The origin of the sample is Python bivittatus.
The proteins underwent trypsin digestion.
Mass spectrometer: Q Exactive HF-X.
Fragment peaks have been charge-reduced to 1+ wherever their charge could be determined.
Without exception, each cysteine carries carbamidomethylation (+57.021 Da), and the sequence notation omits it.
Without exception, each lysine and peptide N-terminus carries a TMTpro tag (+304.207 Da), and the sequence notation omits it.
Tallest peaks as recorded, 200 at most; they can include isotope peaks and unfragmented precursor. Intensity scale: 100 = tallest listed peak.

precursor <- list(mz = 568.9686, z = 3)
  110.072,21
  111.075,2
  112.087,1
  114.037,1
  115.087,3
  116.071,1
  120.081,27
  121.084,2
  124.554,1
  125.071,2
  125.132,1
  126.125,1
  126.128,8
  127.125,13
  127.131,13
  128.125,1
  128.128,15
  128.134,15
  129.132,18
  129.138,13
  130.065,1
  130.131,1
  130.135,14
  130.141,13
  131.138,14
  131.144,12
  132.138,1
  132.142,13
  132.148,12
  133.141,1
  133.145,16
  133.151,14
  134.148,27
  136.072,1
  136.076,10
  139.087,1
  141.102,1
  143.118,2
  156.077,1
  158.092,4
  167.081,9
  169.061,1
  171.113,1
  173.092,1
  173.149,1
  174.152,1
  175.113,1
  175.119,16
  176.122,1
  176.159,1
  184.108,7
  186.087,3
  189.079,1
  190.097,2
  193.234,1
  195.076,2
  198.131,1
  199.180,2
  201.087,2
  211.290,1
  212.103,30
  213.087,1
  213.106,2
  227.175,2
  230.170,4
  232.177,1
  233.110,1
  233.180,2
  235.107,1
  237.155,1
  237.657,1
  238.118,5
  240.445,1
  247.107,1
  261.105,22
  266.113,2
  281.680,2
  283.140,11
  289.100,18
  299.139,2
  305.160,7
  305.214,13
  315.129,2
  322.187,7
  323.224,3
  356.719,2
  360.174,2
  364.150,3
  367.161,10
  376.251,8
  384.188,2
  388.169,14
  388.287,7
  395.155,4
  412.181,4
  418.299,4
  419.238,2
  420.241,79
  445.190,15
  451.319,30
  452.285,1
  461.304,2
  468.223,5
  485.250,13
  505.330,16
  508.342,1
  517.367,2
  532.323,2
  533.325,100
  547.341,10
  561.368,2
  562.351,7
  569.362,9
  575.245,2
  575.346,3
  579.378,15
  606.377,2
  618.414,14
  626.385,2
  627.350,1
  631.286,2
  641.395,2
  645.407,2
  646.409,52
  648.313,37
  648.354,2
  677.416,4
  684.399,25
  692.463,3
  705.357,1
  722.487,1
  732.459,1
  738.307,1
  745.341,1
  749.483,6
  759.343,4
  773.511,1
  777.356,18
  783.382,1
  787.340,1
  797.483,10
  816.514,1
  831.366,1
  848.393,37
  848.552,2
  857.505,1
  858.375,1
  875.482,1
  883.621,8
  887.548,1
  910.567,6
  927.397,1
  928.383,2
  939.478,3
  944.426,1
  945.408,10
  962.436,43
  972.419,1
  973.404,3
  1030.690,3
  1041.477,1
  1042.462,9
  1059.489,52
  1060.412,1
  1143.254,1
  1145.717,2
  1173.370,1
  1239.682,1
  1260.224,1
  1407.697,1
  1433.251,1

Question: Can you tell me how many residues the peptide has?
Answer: Its length is 11 residues.

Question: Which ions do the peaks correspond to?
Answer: 112.087 (immonium R-NH3) | 120.081 (immonium F) | 121.084 (immonium F M+1) | 126.125 (tag reporter) | 126.128 (tag reporter) | 127.125 (tag reporter) | 127.131 (tag reporter) | 128.125 (tag reporter) | 128.128 (tag reporter) | 128.134 (tag reporter) | 129.132 (tag reporter) | 129.138 (tag reporter) | 130.131 (tag reporter) | 130.135 (tag reporter) | 130.141 (tag reporter) | 131.138 (tag reporter) | 131.144 (tag reporter) | 132.138 (tag reporter) | 132.142 (tag reporter) | 132.148 (tag reporter) | 133.141 (tag reporter) | 133.145 (tag reporter) | 133.151 (tag reporter) | 134.148 (tag reporter) | 136.076 (immonium Y) | 158.092 (y1-NH3) | 173.092 (internal AE-CO) | 175.119 (y1) | 176.122 (y1 M+1) | 184.108 (internal PN-CO) | 186.087 (internal NA) | 199.180 (internal LI-CO) | 201.087 (internal AE) | 212.103 (internal PN) | 213.106 (internal PN M+1) | 227.175 (internal LI) | 283.140 (internal PNA) | 305.160 (y2-NH3) | 305.214 (intact tag) | 315.129 (internal NAE) | 322.187 (y2) | 364.150 (internal AEY) | 412.181 (internal PNAE) | 420.241 (b1) | 468.223 (y3-NH3) | 485.250 (y3) | 505.330 (a2) | 533.325 (b2) | 575.245 (internal PNAEY) | 618.414 (a3) | 631.286 (y4-NH3) | 646.409 (b3) | 648.313 (y4) | 738.307 (internal PNAEYY) | 759.343 (y5-H2O) | 777.356 (y5) | 831.366 (y6-NH3) | 848.393 (y6) | 857.505 (b5) | 944.426 (y7-H2O) | 945.408 (y7-NH3) | 962.436 (y7) | 1041.477 (y8-H2O) | 1042.462 (y8-NH3) | 1059.489 (y8)

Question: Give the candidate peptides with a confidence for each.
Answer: DLIPNAEYYFR
P(correct): 0.99